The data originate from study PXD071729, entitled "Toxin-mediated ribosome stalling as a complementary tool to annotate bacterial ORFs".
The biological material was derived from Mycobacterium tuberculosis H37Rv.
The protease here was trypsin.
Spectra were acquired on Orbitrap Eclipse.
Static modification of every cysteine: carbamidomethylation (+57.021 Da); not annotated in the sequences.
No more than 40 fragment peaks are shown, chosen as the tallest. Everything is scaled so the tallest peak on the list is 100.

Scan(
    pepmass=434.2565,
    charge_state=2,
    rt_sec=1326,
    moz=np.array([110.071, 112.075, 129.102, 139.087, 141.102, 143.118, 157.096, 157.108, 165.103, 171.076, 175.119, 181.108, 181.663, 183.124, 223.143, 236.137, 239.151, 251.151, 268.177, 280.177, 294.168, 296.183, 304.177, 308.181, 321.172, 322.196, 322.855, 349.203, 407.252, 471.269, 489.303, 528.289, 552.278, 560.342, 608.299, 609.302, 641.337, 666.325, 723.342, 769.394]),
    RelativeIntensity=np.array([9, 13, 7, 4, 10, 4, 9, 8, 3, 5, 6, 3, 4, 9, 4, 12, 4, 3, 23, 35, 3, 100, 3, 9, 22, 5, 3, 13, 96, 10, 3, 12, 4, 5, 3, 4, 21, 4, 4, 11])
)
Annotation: 489.303 -> y4; 560.342 -> y5; 349.203 -> y6 2+; 129.102 -> y1-H2O; 143.118 -> a2; 280.177 -> a3; 110.071 -> imm H
Putative peptide: AVHALQTK
Reliability: 90%
Calculated monoisotopic mass: 866.4974 Da; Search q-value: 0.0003; From protein: PhoH-like protein (Rv2368c, P9WIA3); Location: 164-171; Protein's organism: Mycobacterium tuberculosis; Measured neutral mass: 866.498 Da; Residues the ladder does not order: A1-V2, L5-K8